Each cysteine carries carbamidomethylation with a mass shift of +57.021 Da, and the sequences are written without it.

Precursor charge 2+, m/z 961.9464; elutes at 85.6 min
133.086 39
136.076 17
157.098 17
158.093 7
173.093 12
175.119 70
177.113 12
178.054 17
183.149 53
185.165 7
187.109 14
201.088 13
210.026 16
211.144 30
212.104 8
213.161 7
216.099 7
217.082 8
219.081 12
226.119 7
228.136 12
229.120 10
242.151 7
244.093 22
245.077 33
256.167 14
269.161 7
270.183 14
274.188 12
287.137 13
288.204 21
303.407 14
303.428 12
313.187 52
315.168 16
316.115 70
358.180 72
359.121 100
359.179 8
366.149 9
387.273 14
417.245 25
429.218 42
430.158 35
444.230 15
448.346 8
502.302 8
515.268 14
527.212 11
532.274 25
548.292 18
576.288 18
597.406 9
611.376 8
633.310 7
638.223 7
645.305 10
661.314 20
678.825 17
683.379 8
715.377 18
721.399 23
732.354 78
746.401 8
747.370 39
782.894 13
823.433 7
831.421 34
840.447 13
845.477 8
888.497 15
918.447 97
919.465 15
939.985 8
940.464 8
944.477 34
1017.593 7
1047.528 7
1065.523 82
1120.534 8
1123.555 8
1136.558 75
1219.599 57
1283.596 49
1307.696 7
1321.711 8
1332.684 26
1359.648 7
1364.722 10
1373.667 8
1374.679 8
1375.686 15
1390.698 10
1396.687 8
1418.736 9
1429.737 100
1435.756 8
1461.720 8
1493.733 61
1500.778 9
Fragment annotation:
y13-CH4SO	1429.74
b3	359.12
y8	918.45
y9	1065.52
y6	732.35
y10	1136.56
int(PIM[Oxidation])	358.18
int(EDA)	316.12
y1	175.12
y13	1493.73
y11-CH4SO	1219.60
y11	1283.60
int(APIM[Oxidation])	429.22
y13(2+)	747.37
b4	430.16
y7	831.42
y12-CH4SO	1332.68
y3	417.25
y4	532.27
b2	244.09
y2	288.20
y5	661.31
int(PIM[Oxidation]AF)	576.29
y14(2+)	782.89
b5	527.21
y14-CH4SO	1500.78
int(M[Oxidation]AF)	366.15
y12	1396.69
a2	216.10
y1-NH3	158.09
Match: [Carbamyl]-AEDAPIM[Oxidation]AFSVAEDELR (80%)
Precursor neutral mass: 1921.878 Da

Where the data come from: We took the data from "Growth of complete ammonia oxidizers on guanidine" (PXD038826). Species of origin: Candidatus Nitrospira inopinata. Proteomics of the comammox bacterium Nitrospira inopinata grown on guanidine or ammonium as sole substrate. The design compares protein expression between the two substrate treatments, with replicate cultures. Cleaved with trypsin. Peptides were fragmented with HCD and the spectra were recorded on Q Exactive HF.